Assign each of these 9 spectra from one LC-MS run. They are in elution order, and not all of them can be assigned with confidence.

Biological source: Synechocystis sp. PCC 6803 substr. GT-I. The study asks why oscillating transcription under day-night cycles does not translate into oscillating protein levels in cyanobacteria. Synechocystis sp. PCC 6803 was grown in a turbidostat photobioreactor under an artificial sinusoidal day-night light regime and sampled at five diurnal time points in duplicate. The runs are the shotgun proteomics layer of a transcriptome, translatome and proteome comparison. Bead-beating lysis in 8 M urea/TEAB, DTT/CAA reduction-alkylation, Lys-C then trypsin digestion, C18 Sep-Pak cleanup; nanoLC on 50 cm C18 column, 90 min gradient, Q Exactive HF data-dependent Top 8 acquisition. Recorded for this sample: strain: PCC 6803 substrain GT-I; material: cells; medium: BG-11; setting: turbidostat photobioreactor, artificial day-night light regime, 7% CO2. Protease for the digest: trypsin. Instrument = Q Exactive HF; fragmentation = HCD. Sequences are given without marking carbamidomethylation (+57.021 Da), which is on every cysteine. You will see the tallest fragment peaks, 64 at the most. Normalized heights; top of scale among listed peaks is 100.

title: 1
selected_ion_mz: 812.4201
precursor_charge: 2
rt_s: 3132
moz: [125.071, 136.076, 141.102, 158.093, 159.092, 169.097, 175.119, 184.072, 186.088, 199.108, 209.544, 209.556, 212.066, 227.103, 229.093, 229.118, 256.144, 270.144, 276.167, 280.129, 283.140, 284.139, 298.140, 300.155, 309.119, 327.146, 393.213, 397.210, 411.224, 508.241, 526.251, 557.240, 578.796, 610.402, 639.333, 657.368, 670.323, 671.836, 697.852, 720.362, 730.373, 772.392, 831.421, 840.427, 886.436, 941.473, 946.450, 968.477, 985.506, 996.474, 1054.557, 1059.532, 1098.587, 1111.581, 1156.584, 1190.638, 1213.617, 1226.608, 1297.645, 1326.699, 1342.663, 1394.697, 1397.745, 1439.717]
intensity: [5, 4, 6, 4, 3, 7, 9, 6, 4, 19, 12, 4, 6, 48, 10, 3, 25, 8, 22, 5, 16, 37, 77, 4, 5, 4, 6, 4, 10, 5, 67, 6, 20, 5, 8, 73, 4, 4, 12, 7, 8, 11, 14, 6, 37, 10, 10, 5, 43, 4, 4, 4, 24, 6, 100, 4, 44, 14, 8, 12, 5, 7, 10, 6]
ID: [+26.0157]-EAALDIVNDPNGITR (0.90)
Precursor error: -0.5 ppm | Share of listed intensity explained: 57% | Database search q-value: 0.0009
Ion assignments: 158.09: y1-17 | 175.12: y1 | 199.11: a2 | 227.10: b2 | 229.12: internal-LD | 270.14: a3 | 276.17: y2 | 280.13: b3-18 | 298.14: b3 | 300.16: internal-ALD | 393.21: b4-18 | 411.22: b4 | 508.24: b5-18 | 526.25: b5 | 639.33: b6 | 657.37: y6 | 772.39: y7 | 886.44: y8 | 968.48: y9-17 | 985.51: y9 | 1098.59: y10 | 1213.62: y11 | 1326.70: y12 | 1397.75: y13

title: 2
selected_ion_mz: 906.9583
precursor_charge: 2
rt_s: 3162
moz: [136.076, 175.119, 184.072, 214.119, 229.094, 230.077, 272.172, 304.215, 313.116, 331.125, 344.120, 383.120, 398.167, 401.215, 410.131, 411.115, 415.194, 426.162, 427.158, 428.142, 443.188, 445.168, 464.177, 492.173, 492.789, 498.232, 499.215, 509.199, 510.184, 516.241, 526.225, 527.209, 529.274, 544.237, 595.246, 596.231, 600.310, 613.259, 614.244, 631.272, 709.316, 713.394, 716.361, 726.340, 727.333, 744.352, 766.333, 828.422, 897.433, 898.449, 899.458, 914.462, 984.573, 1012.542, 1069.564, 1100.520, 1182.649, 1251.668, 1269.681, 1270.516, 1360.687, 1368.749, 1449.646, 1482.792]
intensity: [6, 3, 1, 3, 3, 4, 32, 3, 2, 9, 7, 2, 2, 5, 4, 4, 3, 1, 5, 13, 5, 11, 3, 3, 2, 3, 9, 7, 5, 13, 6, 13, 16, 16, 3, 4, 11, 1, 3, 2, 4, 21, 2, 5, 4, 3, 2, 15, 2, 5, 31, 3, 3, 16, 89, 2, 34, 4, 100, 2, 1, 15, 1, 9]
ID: TN[+0.9840]NNVSLGLADLAGAEPR (0.70); else TNN[+0.9840]NVSLGLADLAGAEPR (0.30)
Ion assignments (best match): 175.12: y1 | 214.12: internal-NV | 229.09: internal-NN | 230.08: internal-N[+0.9840]N | 272.17: y2 | 313.12: b3-18 | 331.13: b3 | 344.12: internal-N[+0.9840]NN | 401.22: y3 | 415.19: internal-NNVS | 427.16: b4-18 | 428.14: b4-17 | 443.19: internal-N[+0.9840]NNV | 445.17: b4 | 516.24: a5 | 526.23: b5-18 | 527.21: b5-17 | 529.27: y5 | 544.24: b5 | 600.31: y6 | 613.26: b6-18 | 614.24: b6-17 | 631.27: b6 | 713.39: y7 | 716.36: a7 | 726.34: b7-18 | 727.33: b7-17 | 744.35: b7 | 828.42: y8 | 897.43: b9-17 | 898.45: p-17^2 | 899.46: y9 | 914.46: b9 | 1012.54: y10 | 1069.56: y11 | 1100.52: b11 | 1182.65: y12 | 1251.67: y13-18 | 1269.68: y13 | 1368.75: y14 | 1482.79: y15

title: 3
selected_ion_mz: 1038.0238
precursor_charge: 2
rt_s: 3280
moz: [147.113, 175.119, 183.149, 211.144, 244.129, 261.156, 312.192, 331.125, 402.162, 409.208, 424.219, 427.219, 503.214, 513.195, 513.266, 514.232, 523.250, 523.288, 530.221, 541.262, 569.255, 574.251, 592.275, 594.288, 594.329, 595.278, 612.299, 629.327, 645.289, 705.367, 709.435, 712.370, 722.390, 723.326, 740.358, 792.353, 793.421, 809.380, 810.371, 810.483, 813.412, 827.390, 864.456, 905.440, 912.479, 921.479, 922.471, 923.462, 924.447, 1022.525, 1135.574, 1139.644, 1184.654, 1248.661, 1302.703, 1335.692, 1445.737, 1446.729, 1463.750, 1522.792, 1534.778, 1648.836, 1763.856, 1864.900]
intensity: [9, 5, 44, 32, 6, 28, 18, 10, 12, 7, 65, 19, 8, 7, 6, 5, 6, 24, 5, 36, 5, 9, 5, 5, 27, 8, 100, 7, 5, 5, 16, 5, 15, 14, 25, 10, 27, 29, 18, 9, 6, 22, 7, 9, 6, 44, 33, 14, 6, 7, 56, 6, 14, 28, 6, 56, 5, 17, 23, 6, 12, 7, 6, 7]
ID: SYIGMGYYDTITPPVIQR isolated at M+1 (0.75); else another sequence or form (0.25)
Ion assignments: 175.12: y1 | 709.44: y6 | 810.48: y7 | 912.48: y16^2 | 1139.64: y10 | 1302.70: y11 | 1522.79: y13

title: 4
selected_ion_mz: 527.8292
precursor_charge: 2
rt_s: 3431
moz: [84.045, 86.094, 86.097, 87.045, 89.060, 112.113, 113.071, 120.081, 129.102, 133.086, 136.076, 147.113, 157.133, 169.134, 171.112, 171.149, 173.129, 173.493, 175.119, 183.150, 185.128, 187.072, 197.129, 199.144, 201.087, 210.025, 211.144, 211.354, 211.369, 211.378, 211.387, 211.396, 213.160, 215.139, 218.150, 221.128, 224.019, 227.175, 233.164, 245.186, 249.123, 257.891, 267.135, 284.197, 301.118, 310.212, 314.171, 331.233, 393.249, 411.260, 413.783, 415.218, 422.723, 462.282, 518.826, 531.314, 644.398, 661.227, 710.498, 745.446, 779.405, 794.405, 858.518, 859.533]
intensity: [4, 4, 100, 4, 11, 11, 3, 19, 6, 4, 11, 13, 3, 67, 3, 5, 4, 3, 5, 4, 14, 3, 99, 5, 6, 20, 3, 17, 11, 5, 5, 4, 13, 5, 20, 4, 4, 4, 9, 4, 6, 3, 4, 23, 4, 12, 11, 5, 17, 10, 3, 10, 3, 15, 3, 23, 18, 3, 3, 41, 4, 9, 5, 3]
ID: [+26.0157]-LGLTIAEIAK (0.85); else another sequence or form (0.15)
Precursor error: +0.4 ppm | Share of listed intensity explained: 65% | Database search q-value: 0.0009
Ion assignments: 84.05: imm. E-18 | 86.10: imm. L/I | 112.11: a1 | 129.10: y1-18 | 147.11: y1 | 157.13: internal-IA-28 | 169.13: a2 | 171.11: internal-GL | 185.13: internal-IA | 197.13: b2 | 201.09: internal-AE | 215.14: internal-LT | 218.15: y2 | 310.21: b3 | 314.17: internal-IAE | 331.23: y3 | 393.25: b4-18 | 411.26: b4 | 415.22: internal-TIAE | 518.83: p-18^2 | 531.31: y5 | 644.40: y6 | 745.45: y7

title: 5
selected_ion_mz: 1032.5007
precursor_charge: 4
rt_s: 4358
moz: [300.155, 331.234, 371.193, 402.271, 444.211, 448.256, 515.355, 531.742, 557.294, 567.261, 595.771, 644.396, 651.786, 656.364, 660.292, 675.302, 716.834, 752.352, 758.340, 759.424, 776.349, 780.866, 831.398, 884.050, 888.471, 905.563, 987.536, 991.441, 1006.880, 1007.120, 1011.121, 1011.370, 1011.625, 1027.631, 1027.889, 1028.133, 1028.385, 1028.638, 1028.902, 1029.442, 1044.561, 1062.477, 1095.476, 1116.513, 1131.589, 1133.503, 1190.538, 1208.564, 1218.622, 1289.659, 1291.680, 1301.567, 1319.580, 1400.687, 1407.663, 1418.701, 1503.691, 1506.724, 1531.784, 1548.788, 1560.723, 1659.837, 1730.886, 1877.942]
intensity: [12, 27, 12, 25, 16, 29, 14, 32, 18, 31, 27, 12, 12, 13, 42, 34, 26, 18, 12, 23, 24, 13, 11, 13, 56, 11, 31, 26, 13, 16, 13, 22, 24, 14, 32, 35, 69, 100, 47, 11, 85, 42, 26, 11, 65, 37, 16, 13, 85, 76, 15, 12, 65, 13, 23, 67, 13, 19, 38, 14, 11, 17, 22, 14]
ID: VLDM[+15.9949]EATSQAAGELAGFGIENQFAQLEASSGVEDELAALK isolated at M+1 (0.98)
Share of listed intensity explained: 53% | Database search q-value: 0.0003
Ion assignments: 300.16: internal-GEL | 331.23: y3 | 371.19: internal-QLE | 402.27: y4 | 515.36: y5 | 557.29: y11-18^2 | 644.40: y6 | 675.30: b6 | 758.34: b7-18 | 759.42: y7 | 776.35: b7 | 888.47: y8 | 987.54: y9 | 991.44: b9 | 1044.56: y10 | 1062.48: b10 | 1131.59: y11 | 1190.54: b12 | 1218.62: y12 | 1289.66: y13 | 1301.57: b13-18 | 1319.58: b13 | 1400.69: y14-18 | 1418.70: y14 | 1503.69: b15 | 1531.78: y15 | 1560.72: b16 | 1659.84: y16 | 1730.89: y17 | 1877.94: y18

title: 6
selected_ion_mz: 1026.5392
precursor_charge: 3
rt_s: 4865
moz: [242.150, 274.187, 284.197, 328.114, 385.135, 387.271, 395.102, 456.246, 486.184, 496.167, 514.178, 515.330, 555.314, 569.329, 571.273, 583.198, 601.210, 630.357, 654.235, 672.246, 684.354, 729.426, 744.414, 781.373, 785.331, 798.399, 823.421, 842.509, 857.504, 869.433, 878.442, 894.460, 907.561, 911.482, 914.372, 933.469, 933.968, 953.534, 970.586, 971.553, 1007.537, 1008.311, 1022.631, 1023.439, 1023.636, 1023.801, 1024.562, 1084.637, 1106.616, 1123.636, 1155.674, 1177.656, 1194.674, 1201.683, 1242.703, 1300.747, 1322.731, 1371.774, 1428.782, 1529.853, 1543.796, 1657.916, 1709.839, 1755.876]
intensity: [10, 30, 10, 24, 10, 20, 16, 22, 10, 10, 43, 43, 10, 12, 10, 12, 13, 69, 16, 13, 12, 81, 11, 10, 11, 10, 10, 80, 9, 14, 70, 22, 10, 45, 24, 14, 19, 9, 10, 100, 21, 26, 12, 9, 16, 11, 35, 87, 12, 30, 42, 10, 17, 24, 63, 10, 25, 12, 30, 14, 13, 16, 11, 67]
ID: ALGVDIDNLLVAQPDN[+0.9840]GESALEIVDQLVR (0.98)
Precursor error: +1.0 ppm | Share of listed intensity explained: 77% | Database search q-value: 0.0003
Ion assignments: 242.15: b3 | 274.19: y2 | 284.20: internal-LVA | 328.11: internal-PDN[+0.9840] | 385.14: internal-PDN[+0.9840]G | 387.27: y3 | 456.25: b5 | 514.18: internal-PDN[+0.9840]GE | 515.33: y4 | 569.33: b6 | 601.21: internal-PDN[+0.9840]GES | 630.36: y5 | 684.35: b7 | 729.43: y6 | 781.37: b8-17 | 798.40: b8 | 842.51: y7 | 869.43: y16-18^2 | 878.44: y16^2 | 894.46: b9-17 | 911.48: b9 | 933.47: y17-18^2 | 933.97: y17-18^2 M+1 | 953.53: y8-18 | 971.55: y8 | 1007.54: b10-17 | 1024.56: b10 | 1084.64: y9 | 1106.62: b11-17 | 1123.64: b11 | 1155.67: y10 | 1177.66: b12-17 | 1194.67: b12 | 1242.70: y11 | 1322.73: b13 | 1543.80: y14 | 1755.88: y16

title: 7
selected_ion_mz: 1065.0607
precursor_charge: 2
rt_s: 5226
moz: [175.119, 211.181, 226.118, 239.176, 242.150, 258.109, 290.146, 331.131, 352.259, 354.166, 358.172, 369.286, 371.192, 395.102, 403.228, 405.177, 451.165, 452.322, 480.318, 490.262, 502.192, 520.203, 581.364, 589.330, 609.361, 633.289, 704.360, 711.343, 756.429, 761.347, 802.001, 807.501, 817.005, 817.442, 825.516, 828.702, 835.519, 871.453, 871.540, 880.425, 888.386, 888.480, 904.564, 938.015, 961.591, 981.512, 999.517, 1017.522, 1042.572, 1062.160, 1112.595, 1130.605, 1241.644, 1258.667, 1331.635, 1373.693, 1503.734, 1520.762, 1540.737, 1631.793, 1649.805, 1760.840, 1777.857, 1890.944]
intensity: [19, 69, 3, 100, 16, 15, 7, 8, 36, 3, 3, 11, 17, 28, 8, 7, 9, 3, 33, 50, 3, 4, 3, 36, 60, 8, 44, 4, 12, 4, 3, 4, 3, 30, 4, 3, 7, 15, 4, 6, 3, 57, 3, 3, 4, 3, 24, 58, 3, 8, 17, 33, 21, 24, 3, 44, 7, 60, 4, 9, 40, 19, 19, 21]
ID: [+26.0157]-VLLQEFDQLEALDVSLDR (0.90)
Precursor error: +0.8 ppm | Share of listed intensity explained: 88% | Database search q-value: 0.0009
Ion assignments: 175.12: y1 | 211.18: a2 | 239.18: b2 | 242.15: internal-LQ | 258.11: internal-QE | 290.15: y2 | 352.26: b3 | 371.19: internal-LQE | 403.23: y3 | 405.18: internal-QEF | 452.32: a4 | 480.32: b4 | 490.26: y4 | 520.20: internal-QEFD | 581.36: a5 | 589.33: y5 | 609.36: b5 | 704.36: y6 | 756.43: b6 | 817.44: y7 | 871.45: b7 | 880.43: y15-18^2 | 888.48: y8 | 981.51: b8-18 | 999.52: b8 | 1017.52: y9 | 1112.60: b9 | 1130.61: y10 | 1241.64: b10 | 1258.67: y11 | 1373.69: y12 | 1503.73: y13-17 | 1520.76: y13 | 1631.79: y14-18 | 1649.81: y14 | 1760.84: y15-17 | 1777.86: y15 | 1890.94: y16

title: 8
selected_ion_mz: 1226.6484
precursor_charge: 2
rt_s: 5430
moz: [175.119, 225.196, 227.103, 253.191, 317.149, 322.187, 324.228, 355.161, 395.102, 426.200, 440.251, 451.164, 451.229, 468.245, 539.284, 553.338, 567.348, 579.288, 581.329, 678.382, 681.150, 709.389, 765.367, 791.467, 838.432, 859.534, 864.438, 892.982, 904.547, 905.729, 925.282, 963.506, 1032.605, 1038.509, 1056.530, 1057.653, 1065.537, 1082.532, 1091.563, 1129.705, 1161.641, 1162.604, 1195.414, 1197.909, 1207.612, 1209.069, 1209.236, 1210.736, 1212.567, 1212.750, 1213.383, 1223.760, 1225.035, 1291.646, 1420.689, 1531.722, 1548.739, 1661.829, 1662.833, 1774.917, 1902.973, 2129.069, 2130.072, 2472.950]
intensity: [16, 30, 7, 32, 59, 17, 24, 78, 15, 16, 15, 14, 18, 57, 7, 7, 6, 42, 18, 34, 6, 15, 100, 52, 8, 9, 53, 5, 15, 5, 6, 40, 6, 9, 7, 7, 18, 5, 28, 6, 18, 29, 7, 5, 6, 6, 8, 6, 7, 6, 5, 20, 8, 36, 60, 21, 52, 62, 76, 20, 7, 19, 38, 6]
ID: [+26.0157]-LLAPEQILQEEAQVVWQEFR (0.65); else another sequence or form (0.35)
Ion assignments: 175.12: y1 | 225.20: a2 | 227.10: internal-PE | 253.19: b2 | 322.19: y2 | 324.23: b3 | 355.16: internal-PEQ | 426.20: internal-APEQ | 451.23: y3 | 468.25: internal-PEQI | 579.29: y4 | 581.33: internal-PEQIL | 678.38: b6 | 709.39: internal-PEQILQ | 765.37: y5 | 791.47: b7 | 864.44: y6 | 904.55: b8 | 963.51: y7 | 1032.61: b9 | 1056.53: y17-17^2 | 1091.56: y8 | 1161.64: b10 | 1162.60: y9 | 1291.65: y10 | 1420.69: y11 | 1531.72: y12-17 | 1548.74: y12 | 1661.83: y13 | 1662.83: y13 M+1 | 1774.92: y14 | 1902.97: y15 | 2129.07: y17 | 2130.07: y17 M+1

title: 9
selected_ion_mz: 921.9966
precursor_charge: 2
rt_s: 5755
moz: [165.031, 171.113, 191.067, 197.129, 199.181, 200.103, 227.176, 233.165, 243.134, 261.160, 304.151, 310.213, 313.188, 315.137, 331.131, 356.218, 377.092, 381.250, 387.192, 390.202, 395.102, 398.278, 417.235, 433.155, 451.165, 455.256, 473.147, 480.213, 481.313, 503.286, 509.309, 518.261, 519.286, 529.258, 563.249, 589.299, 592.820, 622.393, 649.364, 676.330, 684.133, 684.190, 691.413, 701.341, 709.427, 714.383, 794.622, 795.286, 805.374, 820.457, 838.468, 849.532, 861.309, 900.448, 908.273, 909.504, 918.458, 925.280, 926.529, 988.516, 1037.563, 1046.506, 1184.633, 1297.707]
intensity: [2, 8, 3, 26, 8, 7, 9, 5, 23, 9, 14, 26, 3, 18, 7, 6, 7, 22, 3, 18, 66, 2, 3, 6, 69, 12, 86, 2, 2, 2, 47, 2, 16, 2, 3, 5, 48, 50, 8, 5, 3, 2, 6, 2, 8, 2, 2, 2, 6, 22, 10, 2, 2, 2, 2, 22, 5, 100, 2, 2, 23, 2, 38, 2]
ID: [+26.0157]-LGIAQLSEAQFLELLGD (0.90)
Precursor error: +0.6 ppm | Share of listed intensity explained: 38% | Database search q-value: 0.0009
Ion assignments: 191.07: y2 | 197.13: b2 | 304.15: y3 | 310.21: b3 | 313.19: internal-IAQ | 356.22: internal-LEL | 381.25: b4 | 390.20: internal-FLE | 417.24: y4 | 481.31: a5 | 503.29: internal-FLEL | 509.31: b5 | 518.26: internal-QFLE | 622.39: b6 | 691.41: b7-18 | 709.43: b7 | 820.46: b8-18 | 838.47: b8 | 909.50: b9 | 1037.56: b10 | 1184.63: b11 | 1297.71: b12